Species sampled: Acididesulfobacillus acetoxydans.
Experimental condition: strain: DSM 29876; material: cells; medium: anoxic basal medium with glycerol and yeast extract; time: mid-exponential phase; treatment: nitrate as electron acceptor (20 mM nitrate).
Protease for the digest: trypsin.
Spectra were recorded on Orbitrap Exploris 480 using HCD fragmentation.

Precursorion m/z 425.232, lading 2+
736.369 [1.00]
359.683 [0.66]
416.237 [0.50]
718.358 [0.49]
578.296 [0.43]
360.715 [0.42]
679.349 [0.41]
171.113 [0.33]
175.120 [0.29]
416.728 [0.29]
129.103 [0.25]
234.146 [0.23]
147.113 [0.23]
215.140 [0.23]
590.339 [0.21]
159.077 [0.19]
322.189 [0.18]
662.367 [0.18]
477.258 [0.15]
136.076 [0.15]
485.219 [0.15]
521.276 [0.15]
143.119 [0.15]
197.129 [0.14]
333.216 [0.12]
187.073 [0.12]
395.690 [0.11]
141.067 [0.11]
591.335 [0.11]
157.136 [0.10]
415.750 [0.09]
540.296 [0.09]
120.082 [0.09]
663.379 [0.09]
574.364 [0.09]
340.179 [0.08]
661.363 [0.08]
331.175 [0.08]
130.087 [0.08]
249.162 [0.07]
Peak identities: 147.113 is y1, 234.146 is y2, 333.216 is y3, 521.276 is y5, 578.296 is y6, 679.349 is y7, 340.179 is y7^2, 736.369 is y8, 171.113 is b2, 129.103 is y1-18, 130.087 is y1-17, 331.175 is y7-18^2, 718.358 is y8-18, 359.683 is y8-18^2, 143.119 is a2, 141.067 is internal GT-18, 159.077 is internal GT
First choice: LGTGGMVSK
Confidence: high
Theoretical neutral mass: 848.4426 Da; Matched intensity: 56%; Bonds covered: 7 of 8; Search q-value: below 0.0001; Protein: Glutamate 5-kinase (proB, A0A8S0WYT8); Protein positions: 209-217; Taxon: Acididesulfobacillus acetoxydans; Measured neutral mass: 848.449 Da; Residues the ladder does not order: G5-M6